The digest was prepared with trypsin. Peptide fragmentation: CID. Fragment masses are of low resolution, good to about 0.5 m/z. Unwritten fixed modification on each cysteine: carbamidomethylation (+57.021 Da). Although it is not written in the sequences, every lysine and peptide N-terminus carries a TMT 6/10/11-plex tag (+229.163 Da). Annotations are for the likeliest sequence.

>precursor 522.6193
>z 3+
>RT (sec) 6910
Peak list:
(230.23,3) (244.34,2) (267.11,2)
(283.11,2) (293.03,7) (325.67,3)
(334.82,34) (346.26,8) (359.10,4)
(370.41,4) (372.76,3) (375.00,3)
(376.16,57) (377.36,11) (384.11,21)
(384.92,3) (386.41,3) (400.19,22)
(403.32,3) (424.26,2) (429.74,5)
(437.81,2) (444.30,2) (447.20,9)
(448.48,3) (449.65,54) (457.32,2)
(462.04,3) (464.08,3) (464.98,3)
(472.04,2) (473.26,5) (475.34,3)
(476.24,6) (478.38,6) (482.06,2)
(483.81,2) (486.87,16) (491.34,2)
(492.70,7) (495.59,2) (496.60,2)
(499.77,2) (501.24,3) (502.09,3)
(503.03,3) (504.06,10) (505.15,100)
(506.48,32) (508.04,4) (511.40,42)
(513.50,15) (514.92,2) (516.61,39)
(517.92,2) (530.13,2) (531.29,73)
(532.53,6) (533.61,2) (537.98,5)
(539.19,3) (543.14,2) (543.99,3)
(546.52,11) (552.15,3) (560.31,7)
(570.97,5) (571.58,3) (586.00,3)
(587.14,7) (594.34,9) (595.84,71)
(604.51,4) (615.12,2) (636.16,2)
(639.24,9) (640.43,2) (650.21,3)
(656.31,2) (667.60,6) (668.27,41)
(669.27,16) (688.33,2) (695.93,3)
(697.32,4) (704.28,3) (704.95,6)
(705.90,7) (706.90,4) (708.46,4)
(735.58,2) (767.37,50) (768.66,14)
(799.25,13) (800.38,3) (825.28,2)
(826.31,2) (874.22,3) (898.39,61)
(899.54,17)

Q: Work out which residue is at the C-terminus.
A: Lysine, written K.

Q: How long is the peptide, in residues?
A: Length: 8 residues.

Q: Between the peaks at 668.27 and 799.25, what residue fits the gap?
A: The residue matching the gap of 130.98 is methionine (M), residue mass 131.04.

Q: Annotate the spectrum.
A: 334.82 -> y3++, 376.16 -> y1, 377.36 -> y1 isotope, 384.11 -> b4++, 400.19 -> y4++, 449.65 -> b5++, 476.24 -> b2, 505.15 -> y2, 516.61 -> p-H2O+++, 531.29 -> b6++, 595.84 -> b7++, 639.24 -> b3, 640.43 -> b3 isotope, 668.27 -> y3, 669.27 -> y3 isotope, 767.37 -> b4, 799.25 -> y4, 800.38 -> y4 isotope, 898.39 -> b5, 899.54 -> b5 isotope

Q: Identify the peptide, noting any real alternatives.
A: VFYQMYEK (very strong, 99%)